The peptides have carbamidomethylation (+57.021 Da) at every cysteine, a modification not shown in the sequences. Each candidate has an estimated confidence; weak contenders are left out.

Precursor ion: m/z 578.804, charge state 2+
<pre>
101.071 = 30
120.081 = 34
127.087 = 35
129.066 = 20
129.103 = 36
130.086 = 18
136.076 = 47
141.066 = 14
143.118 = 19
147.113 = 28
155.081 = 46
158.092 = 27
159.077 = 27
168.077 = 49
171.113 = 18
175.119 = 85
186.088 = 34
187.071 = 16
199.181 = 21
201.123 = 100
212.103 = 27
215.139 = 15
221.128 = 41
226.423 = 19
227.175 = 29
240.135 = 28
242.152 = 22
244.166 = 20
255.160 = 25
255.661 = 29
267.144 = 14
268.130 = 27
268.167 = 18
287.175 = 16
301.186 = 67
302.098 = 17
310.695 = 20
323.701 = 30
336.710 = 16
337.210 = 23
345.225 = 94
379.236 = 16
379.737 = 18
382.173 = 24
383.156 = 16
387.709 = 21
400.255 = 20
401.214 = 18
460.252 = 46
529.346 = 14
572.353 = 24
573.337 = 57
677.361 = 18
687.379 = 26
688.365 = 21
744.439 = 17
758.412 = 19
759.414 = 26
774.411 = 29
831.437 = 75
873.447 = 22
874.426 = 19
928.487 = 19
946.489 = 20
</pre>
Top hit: DIPGPNYVGPK
Confidence: 99%
Other contenders: none
Modifications: none
Molecular formula: C53H81N13O16
Intensity explained: 27%
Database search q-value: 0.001
Protein: Aldehyde oxidase 1 (AOX1, Q9VF53)
Species: Drosophila melanogaster
Precursor neutral mass: 1155.593 Da
Ion assignments: a2 at 201.123 | y8 at 831.437 | y3 at 301.186 | immonium Y at 136.076 | y1-H2O at 129.103 | y7 at 774.411 | y1 at 147.113 | y7^2 at 387.709 | y2 at 244.166 | y4 at 400.255 | y9 at 928.487 | y1-NH3 at 130.086 | y6 at 677.361 | internal IPG at 268.167

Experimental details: This sample is of Drosophila melanogaster origin. Sample details: extract: affinity pull-down. The proteins were cleaved with trypsin. How were the spectra acquired? On Q Exactive, using HCD.